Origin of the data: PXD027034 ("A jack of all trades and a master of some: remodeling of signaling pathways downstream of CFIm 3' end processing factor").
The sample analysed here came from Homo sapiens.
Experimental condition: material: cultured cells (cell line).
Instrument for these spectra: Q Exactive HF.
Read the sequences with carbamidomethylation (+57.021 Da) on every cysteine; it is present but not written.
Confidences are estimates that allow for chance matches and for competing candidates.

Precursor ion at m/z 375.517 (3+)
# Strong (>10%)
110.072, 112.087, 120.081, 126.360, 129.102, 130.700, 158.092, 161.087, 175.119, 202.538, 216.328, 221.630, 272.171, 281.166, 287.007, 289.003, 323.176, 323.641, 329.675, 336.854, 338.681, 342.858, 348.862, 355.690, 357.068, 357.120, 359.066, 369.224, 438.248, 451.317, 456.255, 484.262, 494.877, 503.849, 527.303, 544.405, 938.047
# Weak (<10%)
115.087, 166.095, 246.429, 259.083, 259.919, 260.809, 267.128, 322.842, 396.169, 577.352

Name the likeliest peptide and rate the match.
RERFS(+79.97)PPR
Estimated confidence: 99%

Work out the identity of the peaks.
parent-H3PO4 3+: 342.86
b5-H3PO4 2+: 329.68
y1: 175.12
b3 2+: 221.63
y3: 369.22
y2: 272.17
immonium F: 120.08
immonium R-NH3: 112.09
y1-NH3: 158.09
y4-H3PO4: 438.25

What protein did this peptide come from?
Serrate RNA effector molecule homolog (SRRT, Q9BXP5), residues 63 to 70.

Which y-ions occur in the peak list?
y1, y2 and y3.

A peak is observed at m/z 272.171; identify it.
That peak, m/z 272.171, is y2: the last 2 residues (PR), charge 1+.